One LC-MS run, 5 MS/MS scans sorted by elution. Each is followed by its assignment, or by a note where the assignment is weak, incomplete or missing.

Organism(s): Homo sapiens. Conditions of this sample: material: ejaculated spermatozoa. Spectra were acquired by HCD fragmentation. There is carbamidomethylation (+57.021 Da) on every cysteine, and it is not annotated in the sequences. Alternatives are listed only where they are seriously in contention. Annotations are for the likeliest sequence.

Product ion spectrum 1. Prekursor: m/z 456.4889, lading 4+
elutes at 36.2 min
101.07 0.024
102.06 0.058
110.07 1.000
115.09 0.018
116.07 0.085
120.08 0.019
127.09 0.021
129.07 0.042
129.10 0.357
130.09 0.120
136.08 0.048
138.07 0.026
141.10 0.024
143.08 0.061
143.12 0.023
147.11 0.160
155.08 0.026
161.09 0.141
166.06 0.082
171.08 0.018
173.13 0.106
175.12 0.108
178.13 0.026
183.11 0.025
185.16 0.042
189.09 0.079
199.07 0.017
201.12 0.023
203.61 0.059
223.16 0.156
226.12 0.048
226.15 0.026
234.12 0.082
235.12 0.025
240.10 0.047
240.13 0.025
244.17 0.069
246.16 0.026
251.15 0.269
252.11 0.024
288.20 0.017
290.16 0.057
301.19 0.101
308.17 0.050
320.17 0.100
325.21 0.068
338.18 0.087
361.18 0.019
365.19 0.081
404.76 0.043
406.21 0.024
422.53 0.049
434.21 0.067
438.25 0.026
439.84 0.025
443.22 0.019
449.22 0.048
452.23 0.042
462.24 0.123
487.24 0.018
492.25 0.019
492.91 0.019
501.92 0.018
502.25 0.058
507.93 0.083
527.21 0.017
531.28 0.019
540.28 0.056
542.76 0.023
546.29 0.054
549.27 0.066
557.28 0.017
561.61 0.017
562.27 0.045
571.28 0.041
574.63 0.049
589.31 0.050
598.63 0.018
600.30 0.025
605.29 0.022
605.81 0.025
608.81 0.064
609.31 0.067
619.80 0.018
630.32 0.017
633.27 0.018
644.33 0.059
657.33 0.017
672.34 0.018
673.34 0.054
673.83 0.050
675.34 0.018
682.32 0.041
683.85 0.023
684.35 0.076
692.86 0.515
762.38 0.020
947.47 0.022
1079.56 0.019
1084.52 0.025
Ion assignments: y1 +K at 147.11 | y2 +P at 244.17 | y3 +G at 301.19 | y4 +H at 438.25 | y9 at 1079.56 | y9^2 at 540.28 | y10^2 +H at 608.81 | y10^3 at 406.21 | y11^2 +A at 644.33 | y12^2 +P at 692.86 | y12^3 at 462.24 | y13^3 +H at 507.93 | y15^3 +SL at 574.63 | b2 +TS at 189.09 | y1-H2O at 129.10 | y1-NH3 at 130.09 | y2-H2O at 226.15 | y9-H2O^2 at 531.28 | y10-NH3^2 at 600.30 | y12-H2O^2 at 683.85 | b2-H2O at 171.08 | b6-H2O at 589.31 | b12-H2O^2 at 684.35 | a2 at 161.09 | prec-NH3^4 at 452.23 | int. GP-CO at 127.09 | int. GP at 155.08 | int. SL-CO at 173.13 | int. SL-H2O at 183.11 | int. SL at 201.12 | int. LH-CO at 223.16 | int. HP at 235.12 | int. LH at 251.15 | int. SLH-H2O at 320.17 | int. SLH at 338.18 | imm Q at 101.07 | imm H at 110.07
Proposed peptides: {"TSLHPAHQ(deam)DRLQHGPK": "tentative", "TSLHPAHQDRLQ(deam)HGPK": "tentative"}
The doubt is over which residue is modified.

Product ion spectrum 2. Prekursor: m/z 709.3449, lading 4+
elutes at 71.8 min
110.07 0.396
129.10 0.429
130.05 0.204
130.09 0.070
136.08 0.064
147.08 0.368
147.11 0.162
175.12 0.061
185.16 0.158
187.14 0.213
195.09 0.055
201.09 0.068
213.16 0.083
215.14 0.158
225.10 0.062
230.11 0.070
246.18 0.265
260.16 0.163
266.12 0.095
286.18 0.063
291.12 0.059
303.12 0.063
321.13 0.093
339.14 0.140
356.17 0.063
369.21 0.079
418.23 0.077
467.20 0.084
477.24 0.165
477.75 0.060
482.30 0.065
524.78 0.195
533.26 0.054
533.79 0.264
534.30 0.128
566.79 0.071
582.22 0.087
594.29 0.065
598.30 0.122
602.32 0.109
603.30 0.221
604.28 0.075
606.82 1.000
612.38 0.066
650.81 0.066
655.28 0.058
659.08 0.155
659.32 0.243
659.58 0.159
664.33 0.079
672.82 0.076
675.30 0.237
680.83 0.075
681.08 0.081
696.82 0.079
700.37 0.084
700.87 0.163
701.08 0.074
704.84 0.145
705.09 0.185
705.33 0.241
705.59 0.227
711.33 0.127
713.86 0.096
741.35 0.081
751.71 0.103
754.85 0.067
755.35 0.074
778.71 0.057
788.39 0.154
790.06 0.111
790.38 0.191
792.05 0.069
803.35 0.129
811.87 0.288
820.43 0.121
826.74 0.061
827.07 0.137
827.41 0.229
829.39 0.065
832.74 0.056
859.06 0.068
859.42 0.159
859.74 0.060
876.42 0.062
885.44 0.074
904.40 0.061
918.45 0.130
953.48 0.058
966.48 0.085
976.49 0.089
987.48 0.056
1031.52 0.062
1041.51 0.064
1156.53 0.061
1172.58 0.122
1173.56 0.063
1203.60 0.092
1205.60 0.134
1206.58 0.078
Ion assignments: y1 +Q at 147.08 | y2 +L at 260.16 | y10^2 at 606.82 | y11^2 +D at 664.33 | y12^2 +V at 713.86 | y14^2 +NV at 820.43 | y19^3 at 751.71 | y20^3 +N(deam) at 790.06 | y21^3 +Q at 832.74 | y22^4 +H at 659.08 | y23^4 +S at 680.83 | b3 +NSH at 339.14 | b4 +Q at 467.20 | b5 +N(deam) at 582.22 | b8 +KGH at 904.40 | b11^2 +YQN at 655.28 | b14^2 +VVD at 811.87 | b22^3 at 859.06 | y1-NH3 at 130.05 | y10-NH3^2 at 598.30 | b3-H2O at 321.13 | b4-H2O^2 at 225.10 | b14-NH3^2 at 803.35 | prec-H2O^4 at 704.84 | prec-NH3^4 at 705.09 | imm H at 110.07 | imm Y at 136.08 | y22^4 iso1 at 659.32 | y23^4 iso1 at 681.08
Proposed peptides: {"NSHQN(deam)KGHYQNVVDVREEHSSKLQ": "leaning"}

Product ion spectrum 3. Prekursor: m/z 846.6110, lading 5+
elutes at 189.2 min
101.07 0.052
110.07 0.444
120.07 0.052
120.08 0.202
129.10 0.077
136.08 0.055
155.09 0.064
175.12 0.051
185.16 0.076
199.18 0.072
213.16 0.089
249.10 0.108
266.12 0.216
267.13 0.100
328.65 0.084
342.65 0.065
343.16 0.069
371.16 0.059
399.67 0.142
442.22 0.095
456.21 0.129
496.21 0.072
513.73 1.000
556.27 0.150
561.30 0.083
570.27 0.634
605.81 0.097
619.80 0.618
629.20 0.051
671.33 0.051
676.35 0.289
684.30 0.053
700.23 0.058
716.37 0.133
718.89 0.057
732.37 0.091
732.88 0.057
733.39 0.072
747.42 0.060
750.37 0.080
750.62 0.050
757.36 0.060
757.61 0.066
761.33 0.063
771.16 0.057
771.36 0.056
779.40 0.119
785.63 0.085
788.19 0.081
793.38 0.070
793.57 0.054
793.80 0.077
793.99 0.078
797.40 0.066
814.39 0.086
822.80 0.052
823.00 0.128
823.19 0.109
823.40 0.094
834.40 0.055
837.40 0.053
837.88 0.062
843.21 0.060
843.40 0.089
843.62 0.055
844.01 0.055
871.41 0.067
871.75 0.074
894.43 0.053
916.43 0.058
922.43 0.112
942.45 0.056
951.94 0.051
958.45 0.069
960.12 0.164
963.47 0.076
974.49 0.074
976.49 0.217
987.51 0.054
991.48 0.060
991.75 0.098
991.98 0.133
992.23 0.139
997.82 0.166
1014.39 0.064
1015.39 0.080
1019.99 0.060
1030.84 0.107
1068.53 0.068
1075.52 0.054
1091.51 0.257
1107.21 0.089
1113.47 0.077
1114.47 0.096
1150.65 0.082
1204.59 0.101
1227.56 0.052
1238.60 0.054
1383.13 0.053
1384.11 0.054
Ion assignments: y1 +T at 120.07 | y2 +F at 267.13 | y6 at 747.42 | y8 +ND at 976.49 | y9 +N(deam) at 1091.51 | y10 +L at 1204.59 | y11^2 +H at 671.33 | y23^2 at 1383.13 | y23^3 at 922.43 | y24^3 +I at 960.12 | y25^3 +I at 997.82 | y26^3 +V at 1030.84 | y27^3 +I at 1068.53 | b2 +HQ at 266.12 | b6 at 684.30 | b6^2 at 342.65 | b7^2 +G at 371.16 | b8^2 +G at 399.67 | b9^2 +L at 456.21 | b10^2 +D at 513.73 | b11^2 +I at 570.27 | b12 +V at 1238.60 | b12^2 at 619.80 | b13^2 +I at 676.35 | b14^2 +I at 732.88 | b15^2 +E at 797.40 | b26^3 at 963.47 | b2-NH3 at 249.10 | prec-NH3^5 at 843.21 | int. IV-CO at 185.16 | int. IV at 213.16 | imm Q at 101.07 | imm H at 110.07 | imm F at 120.08 | b14^2 iso1 at 733.39
Proposed peptides: {"HQHGSHGGLDIVIIEQEDDSDRHLAQHLN(deam)NDRNPLFT": "fairly confident"}
Calculated monoisotopic mass: 4228.0071 Da
Error: +2.7 ppm
Intensity explained: 55%
Order not fixed by the main ion series: H1-Q2, H3-H6, Q16-Q26, N30-D31, R32-L35

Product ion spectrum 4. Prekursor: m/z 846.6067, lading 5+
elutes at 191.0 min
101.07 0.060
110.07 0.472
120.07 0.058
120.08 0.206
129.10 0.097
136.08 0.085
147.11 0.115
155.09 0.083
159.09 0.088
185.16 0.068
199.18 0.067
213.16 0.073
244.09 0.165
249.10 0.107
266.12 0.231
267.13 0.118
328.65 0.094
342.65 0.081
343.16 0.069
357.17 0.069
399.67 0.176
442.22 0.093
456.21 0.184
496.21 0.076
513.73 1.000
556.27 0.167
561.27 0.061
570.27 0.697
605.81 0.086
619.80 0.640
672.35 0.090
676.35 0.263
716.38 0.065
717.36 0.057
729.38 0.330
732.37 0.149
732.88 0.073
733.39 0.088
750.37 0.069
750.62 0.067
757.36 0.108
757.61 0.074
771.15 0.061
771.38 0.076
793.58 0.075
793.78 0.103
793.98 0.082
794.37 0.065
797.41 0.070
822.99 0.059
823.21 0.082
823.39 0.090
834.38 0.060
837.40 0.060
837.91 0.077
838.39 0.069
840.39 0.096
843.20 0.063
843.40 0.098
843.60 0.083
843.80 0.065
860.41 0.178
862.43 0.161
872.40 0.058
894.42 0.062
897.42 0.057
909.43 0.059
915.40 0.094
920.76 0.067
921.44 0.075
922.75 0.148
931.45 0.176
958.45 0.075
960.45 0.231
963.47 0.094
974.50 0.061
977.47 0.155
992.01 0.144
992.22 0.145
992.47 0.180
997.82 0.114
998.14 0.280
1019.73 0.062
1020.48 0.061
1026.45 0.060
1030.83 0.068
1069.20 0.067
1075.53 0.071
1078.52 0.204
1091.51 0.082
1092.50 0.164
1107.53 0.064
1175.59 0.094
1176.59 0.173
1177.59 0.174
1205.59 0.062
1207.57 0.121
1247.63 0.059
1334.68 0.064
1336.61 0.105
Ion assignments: y1 +T at 120.07 | y2 +F at 267.13 | y7 at 862.43 | y8 +N(deam) at 977.47 | y9 +N at 1091.51 | y25^3 at 997.82 | y26^3 +V at 1030.83 | y35^5 at 793.58 | b2 +HQ at 266.12 | b6^2 at 342.65 | b8^2 +GG at 399.67 | b9^2 +L at 456.21 | b10 +D at 1026.45 | b10^2 at 513.73 | b11^2 +I at 570.27 | b12^2 +V at 619.80 | b13^2 +I at 676.35 | b14^2 +I at 732.88 | b15^2 +E at 797.41 | b25^3 at 920.76 | y8-NH3 at 960.45 | b2-NH3 at 249.10 | b24-NH3^2 at 1336.61 | prec-NH3^5 at 843.20 | int. IV-CO at 185.16 | int. IV at 213.16 | int. LNN(deam) at 343.16 | imm Q at 101.07 | imm H at 110.07 | imm F at 120.08 | b14^2 iso1 at 733.39 | y35^5 iso1 at 793.78 | y35^5 iso2 at 793.98 | prec-NH3^5 iso1 at 843.40 | prec-NH3^5 iso2 at 843.60 | prec-NH3^5 iso3 at 843.80 | y25^3 iso1 at 998.14
Proposed peptides: {"HQHGSHGGLDIVIIEQEDDSDRHLAQHLNN(deam)DRNPLFT": "leaning", "HQHGSHGGLDIVIIEQEDDSDRHLAQHLNNDRN(deam)PLFT": "doubtful"}
The doubt is over which residue is modified.

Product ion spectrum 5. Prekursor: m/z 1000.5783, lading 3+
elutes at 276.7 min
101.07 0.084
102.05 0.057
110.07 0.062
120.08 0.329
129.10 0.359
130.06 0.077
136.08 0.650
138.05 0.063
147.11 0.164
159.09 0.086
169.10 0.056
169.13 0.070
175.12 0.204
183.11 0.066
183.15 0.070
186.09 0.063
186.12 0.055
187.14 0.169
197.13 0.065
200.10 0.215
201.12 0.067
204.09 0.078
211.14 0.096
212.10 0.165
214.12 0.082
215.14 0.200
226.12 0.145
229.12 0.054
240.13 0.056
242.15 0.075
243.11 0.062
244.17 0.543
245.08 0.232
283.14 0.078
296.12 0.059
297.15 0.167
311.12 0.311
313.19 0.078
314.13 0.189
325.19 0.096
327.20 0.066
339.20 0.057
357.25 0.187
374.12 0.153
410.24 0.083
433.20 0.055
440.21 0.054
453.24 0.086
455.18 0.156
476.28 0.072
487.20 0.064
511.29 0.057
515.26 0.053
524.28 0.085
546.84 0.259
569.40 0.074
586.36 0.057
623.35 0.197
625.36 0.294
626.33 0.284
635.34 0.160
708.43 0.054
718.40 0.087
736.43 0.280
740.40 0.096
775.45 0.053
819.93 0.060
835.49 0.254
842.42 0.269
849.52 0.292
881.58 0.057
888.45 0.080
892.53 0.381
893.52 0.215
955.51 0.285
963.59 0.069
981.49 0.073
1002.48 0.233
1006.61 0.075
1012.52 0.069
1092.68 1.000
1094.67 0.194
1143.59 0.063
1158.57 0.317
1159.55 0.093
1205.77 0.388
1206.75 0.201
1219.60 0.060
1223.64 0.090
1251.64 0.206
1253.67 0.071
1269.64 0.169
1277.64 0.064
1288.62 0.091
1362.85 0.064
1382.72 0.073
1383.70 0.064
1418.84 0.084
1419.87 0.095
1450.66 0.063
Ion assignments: y1 +K at 147.11 | y2 +P at 244.17 | y3 +L at 357.25 | y5 +VL at 569.40 | y8 +IQA at 881.58 | y10 +PN at 1092.68 | y10^2 at 546.84 | y11 +L at 1205.77 | b2 +DE at 245.08 | b3 +E at 374.12 | b4 +L at 487.20 | b7 +NKL at 842.42 | b8 +L at 955.51 | b9 +G at 1012.52 | b12^2 +GVT at 635.34 | b16^2 at 819.93 | y1-H2O at 129.10 | b12-H2O at 1251.64 | b12-H2O^2 at 626.33 | b14-H2O^2 at 718.40 | int. GGV at 214.12 | int. QGG at 243.11 | int. IAQ at 313.19 | int. LPN at 325.19 | int. LGGV at 327.20 | int. PNIQ at 453.24 | int. PNIQA at 524.28 | int. PNIQAV at 623.35 | imm Q at 101.07 | imm E at 102.05
Proposed peptides: {"DEELNKLLGGVTIAQGGVLPNIQAVLLPK": "confident"}
Calculated monoisotopic mass: 2998.7067 Da
Error: +2.1 ppm
Intensity explained: 39%
Order not fixed by the main ion series: D1-E2, N5-L7, G10-T12, I13-G16, G17-V18, P20-N21, I22-A24, V25-L26